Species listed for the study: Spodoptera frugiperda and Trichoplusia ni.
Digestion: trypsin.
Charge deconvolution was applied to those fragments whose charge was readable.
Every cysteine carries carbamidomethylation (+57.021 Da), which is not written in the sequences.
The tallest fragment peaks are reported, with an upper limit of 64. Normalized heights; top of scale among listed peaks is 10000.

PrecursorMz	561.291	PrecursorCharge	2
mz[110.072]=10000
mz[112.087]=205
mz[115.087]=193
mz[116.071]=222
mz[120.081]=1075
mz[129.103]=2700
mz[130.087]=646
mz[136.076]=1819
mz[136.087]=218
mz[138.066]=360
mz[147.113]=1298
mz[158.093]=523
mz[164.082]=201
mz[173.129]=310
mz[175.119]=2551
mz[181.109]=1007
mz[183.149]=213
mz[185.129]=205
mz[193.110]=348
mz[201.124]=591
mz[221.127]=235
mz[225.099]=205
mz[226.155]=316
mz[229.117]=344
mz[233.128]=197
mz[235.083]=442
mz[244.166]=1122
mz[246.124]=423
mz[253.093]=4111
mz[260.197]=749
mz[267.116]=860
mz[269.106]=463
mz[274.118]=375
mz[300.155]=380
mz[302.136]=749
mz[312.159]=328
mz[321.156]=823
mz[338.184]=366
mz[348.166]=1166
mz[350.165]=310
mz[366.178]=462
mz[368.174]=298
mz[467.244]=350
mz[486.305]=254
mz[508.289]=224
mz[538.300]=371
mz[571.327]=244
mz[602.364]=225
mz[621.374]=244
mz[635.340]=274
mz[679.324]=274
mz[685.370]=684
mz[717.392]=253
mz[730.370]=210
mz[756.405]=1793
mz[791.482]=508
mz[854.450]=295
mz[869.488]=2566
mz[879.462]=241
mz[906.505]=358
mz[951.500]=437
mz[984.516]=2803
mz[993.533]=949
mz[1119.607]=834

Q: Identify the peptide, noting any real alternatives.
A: {"HDIAFTVYR": "99%"}

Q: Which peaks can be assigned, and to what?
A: Imm-H 110.072; b2 253.093; y8 984.516; y7 869.488; y1 175.119; Imm-Y 136.076; y6 756.405; b3-H2O 348.166; Imm-F 120.081; y2-NH3 321.156; y5 685.370; TV internal 201.124; y1-NH3 158.093; b3 366.178; b2-H2O 235.083; DIA internal 300.155; y4 538.300; y2 338.184; DI internal 229.117; TV-CO internal 173.129; Imm-R-NH3 112.087; a2 225.099; IA internal 185.129

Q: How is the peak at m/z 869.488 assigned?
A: Peak m/z 869.488 -> y7: the last 7 residues (IAFTVYR), charge 1+.

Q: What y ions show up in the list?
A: y1, y2, y4, y5, y6, y7 and y8.